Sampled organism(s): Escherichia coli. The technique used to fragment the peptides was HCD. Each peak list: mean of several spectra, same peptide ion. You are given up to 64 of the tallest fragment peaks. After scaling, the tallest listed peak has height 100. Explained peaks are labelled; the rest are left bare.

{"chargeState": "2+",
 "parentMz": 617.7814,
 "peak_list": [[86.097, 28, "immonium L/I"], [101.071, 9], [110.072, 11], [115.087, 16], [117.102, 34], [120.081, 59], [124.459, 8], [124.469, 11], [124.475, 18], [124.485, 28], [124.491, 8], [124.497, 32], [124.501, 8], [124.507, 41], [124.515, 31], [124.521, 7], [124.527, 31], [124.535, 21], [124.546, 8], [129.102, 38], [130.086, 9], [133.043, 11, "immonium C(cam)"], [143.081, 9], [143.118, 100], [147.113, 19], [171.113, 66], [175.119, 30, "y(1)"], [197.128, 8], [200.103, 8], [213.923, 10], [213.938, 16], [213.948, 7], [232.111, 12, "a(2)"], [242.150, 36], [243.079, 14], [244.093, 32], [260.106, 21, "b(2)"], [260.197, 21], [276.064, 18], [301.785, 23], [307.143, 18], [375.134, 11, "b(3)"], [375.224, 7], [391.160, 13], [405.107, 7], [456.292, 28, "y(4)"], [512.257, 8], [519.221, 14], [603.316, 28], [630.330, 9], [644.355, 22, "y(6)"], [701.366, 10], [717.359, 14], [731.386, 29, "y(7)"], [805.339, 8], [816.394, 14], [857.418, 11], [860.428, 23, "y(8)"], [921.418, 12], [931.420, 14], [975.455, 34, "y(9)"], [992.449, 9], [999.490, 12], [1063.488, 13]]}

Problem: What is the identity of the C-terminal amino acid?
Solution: Arginine (R)

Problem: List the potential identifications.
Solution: VC[Carbamidomethyl]DESGMPALR (prob. 99%)

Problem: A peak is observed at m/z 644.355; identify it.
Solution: That peak, m/z 644.355, is y(6): the last 6 residues (GMPALR), charge 1+.

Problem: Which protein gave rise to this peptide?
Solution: NADPH-dependent ferric-chelate reductase (yqjH, Q46871), residues 145 to 155.

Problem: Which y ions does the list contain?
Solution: y1, y4, y6, y7, y8 and y9.

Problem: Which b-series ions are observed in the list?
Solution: b2 and b3.